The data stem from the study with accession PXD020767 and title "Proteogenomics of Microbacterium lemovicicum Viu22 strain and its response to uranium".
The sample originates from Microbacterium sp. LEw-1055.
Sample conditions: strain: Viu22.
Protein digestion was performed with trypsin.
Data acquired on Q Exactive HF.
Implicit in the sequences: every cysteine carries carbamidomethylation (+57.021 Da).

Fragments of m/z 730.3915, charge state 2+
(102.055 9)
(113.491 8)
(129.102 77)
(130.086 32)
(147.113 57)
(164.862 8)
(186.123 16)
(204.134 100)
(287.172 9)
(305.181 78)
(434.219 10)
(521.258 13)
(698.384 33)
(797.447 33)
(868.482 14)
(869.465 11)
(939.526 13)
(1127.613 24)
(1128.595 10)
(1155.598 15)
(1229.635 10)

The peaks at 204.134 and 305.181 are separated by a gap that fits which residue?
The gap is 101.047, which matches threonine (T), residue mass 101.048.

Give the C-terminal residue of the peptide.
Lysine (K)

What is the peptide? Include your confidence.
1) RGELIEVAASETGK | high, 99%

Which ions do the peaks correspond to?
102.055 imm E
129.102 y1-H2O
130.086 y1-NH3
147.113 y1
186.123 y2-H2O
204.134 y2
287.172 y3-H2O
305.181 y3
434.219 y4
521.258 y5
698.384 b6
797.447 b7
868.482 b8
939.526 b9
1155.598 b11
1229.635 y12-NH3

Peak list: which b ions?
b6, b7, b8, b9 and b11.

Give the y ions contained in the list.
y1, y2, y3, y4 and y5.

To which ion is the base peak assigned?
At m/z 204.134: y2, corresponding to the last 2 residues (GK), charge 1+.

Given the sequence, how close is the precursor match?
The mass error is +0.4 ppm, as the calculated m/z is 730.3912.